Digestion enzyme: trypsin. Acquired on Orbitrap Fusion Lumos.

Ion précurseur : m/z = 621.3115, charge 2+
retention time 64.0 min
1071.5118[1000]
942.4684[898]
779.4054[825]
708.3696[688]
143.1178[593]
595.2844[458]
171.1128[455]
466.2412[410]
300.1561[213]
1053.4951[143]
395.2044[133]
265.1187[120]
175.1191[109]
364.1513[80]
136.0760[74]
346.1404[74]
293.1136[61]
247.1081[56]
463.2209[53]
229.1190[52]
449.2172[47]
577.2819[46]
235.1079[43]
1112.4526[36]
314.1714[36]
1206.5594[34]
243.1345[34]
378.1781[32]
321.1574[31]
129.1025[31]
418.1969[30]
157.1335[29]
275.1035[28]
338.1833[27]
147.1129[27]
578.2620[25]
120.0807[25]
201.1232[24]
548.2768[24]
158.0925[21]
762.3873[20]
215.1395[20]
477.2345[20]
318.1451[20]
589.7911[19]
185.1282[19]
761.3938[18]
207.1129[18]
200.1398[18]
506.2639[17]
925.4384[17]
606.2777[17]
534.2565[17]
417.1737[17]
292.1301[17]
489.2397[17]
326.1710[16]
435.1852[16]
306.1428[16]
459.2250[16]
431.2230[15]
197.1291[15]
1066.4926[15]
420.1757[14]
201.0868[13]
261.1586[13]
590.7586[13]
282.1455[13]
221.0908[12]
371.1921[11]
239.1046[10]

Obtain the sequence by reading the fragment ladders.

The precursor is at m/z 621.3115, its charge is 2+, and its neutral mass is 1240.608 Da.

From a start of water plus a proton (19.018), the y ions read from the C-terminal end:
y1 175.1191: +156.1013 = R
y2 338.1833: +163.0642 = Y
y3 395.2044: +57.0211 = G
y4 466.2412: +71.0368 = A
y5 595.2844: +129.0432 = E
y6 708.3696: +113.0852 = L/I
y7 779.4054: +71.0358 = A
y8 942.4684: +163.0630 = Y
y9 1071.5118: +129.0434 = E
How far from the last y ion to MH+? 170.10 = a gap that fits A + V, or G + L/I (order open)

b series, N-terminal end first, starting from the mass of a proton (1.007):
b2 171.1128: +170.1055 = a gap that fits A + V, or G + L/I (order open)
b3 300.1561: +129.0433 = E
b4 463.2209: +163.0648 = Y
b5 534.2565: +71.0356 = A

That gives [170.1055 Da]EYALEAGYR; these steps do not settle the rest. L = Leu or Ile.

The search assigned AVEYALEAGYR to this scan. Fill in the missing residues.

170.1055 = AV (calculated 170.106)
Whole peptide: calculated 1240.609 Da, measured 1240.608.

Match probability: 99%
Labelled peaks: {"136.0760": "imm(Y)", "143.1178": "a2+", "157.1335": "internal AL-CO", "158.0925": "y1-NH3+", "171.1128": "b2+", "175.1191": "y1+", "185.1282": "internal AL", "201.0868": "internal EA", "201.1232": "internal VE-CO", "207.1129": "internal YA-CO", "215.1395": "internal LE-CO", "221.0908": "internal GY", "229.1190": "internal VE", "235.1079": "internal YA", "243.1345": "internal LE", "265.1187": "internal EY-CO", "275.1035": "internal EY-H2O", "282.1455": "b3-H2O+", "292.1301": "internal AGY", "293.1136": "internal EY", "300.1561": "b3+", "314.1714": "internal ALE", "321.1574": "y2-NH3+", "338.1833": "y2+", "346.1404": "internal EYA-H2O", "364.1513": "internal EYA", "371.1921": "internal LEAG", "378.1781": "y3-NH3+", "395.2044": "y3+", "449.2172": "y4-NH3+", "463.2209": "b4+", "466.2412": "y4+", "477.2345": "internal EYAL", "506.2639": "a5+", "534.2565": "b5+", "578.2620": "y5-NH3+", "595.2844": "y5+", "708.3696": "y6+", "761.3938": "y7-H2O+", "779.4054": "y7+", "925.4384": "y8-NH3+", "942.4684": "y8+", "1053.4951": "y9-H2O+", "1071.5118": "y9+"}